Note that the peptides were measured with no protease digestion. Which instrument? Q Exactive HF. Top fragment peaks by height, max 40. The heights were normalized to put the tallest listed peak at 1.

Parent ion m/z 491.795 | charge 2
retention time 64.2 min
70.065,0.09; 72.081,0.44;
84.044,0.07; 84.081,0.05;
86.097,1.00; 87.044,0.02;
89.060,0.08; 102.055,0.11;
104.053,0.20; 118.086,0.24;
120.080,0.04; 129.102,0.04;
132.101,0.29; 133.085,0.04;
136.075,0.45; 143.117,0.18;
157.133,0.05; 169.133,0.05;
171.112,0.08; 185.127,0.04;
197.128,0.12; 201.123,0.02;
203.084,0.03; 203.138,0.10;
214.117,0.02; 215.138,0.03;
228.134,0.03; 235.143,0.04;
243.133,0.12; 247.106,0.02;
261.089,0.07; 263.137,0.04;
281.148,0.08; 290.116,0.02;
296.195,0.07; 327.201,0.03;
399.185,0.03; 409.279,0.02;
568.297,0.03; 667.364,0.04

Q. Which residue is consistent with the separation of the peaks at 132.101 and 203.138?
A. The observed gap, 71.037, agrees with the residue mass of alanine (A), 71.037.

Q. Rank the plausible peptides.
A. LEEPVVLAL
Conf.: 99%

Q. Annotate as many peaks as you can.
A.
86.097  immonium L/I
72.081  immonium V
132.101  y1+
197.128  int PV
243.133  b2+
102.055  immonium E
203.138  y2+
70.065  immonium P
84.044  immonium E-H2O
296.195  int PVV
169.133  int PV-CO
667.364  b6+
185.127  y2-H2O+
215.138  a2+
568.297  b5+
409.279  int PVVL